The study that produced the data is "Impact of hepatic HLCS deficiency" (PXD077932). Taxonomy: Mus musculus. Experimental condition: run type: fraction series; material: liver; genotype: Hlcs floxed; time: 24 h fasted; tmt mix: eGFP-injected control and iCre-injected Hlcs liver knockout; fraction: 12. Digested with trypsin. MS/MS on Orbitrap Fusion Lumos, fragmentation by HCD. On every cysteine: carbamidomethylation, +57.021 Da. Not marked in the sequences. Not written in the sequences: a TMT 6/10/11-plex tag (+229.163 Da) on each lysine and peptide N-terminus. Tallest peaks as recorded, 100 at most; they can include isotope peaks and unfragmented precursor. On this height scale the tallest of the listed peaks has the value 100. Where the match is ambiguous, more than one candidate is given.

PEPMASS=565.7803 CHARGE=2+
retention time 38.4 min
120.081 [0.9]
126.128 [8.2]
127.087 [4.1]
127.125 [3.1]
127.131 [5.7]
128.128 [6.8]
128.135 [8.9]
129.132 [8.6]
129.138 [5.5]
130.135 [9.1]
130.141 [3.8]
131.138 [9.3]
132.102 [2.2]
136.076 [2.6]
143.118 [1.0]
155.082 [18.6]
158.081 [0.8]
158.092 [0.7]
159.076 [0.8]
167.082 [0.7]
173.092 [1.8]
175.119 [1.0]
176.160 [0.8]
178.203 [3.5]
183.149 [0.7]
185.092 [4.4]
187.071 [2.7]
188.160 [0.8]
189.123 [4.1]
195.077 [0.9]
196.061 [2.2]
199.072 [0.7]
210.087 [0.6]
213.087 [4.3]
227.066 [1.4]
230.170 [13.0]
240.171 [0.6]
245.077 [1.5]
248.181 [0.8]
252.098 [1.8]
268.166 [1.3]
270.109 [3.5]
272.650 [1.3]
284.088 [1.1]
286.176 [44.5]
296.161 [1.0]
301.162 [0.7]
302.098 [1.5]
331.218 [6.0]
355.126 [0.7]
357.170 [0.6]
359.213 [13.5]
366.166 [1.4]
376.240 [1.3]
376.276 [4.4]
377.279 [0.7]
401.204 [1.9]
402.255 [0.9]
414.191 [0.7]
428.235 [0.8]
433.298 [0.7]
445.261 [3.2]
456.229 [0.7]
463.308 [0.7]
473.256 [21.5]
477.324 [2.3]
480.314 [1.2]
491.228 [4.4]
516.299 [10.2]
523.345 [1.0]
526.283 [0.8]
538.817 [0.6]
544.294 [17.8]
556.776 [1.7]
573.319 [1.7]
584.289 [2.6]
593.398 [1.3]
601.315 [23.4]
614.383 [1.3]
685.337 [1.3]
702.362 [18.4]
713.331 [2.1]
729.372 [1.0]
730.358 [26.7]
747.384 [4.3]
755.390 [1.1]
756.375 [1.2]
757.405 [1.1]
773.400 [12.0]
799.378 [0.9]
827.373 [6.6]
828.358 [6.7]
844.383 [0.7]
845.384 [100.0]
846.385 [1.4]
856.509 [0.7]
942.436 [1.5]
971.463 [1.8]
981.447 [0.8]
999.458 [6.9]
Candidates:
1. ENAGEDPGL: 99%
Mods: only the fixed ones
Elemental formula: C44[13C]4H76N11[15N]O19
Calculated mass: 1129.5454 Da
Error: +0.6 ppm
Intensity explained: 86%
Backbone bonds with an ion: 8 of 8
Measured neutral mass: 1129.546 Da
Peptide ends: one end was not made by the enzyme
Interpreted peaks:
| m/z | ion |
|---|---|
| 126.128 | reporter |
| 127.087 | internal PG-CO |
| 127.125 | reporter |
| 127.131 | reporter |
| 128.128 | reporter |
| 128.135 | reporter |
| 129.132 | reporter |
| 129.138 | reporter |
| 130.135 | reporter |
| 130.141 | reporter |
| 131.138 | reporter |
| 132.102 | y1 |
| 155.082 | internal PG |
| 159.076 | internal GE-CO |
| 185.092 | internal DP-CO |
| 187.071 | internal GE |
| 189.123 | y2 |
| 213.087 | internal DP |
| 227.066 | internal ED-H2O |
| 230.170 | intact tag |
| 245.077 | internal ED |
| 268.166 | y3-H2O |
| 270.109 | internal DPG |
| 284.088 | internal GED-H2O |
| 286.176 | y3 |
| 302.098 | internal GED |
| 331.218 | a1 |
| 359.213 | b1 |
| 401.204 | y4 |
| 445.261 | a2 |
| 456.229 | b2-NH3 |
| 473.256 | b2 |
| 516.299 | a3 |
| 526.283 | b3-H2O |
| 544.294 | b3 |
| 556.776 | precursor-H2O(2+) |
| 573.319 | a4 |
| 584.289 | b4-NH3 |
| 601.315 | b4 |
| 702.362 | a5 |
| 713.331 | b5-NH3 |
| 730.358 | b5 |
| 827.373 | b6-H2O |
| 828.358 | b6-NH3 |
| 845.384 | b6 |
| 846.385 | b6 iso1 |
| 942.436 | b7 |
| 971.463 | a8 |
| 981.447 | b8-H2O |
| 999.458 | b8 |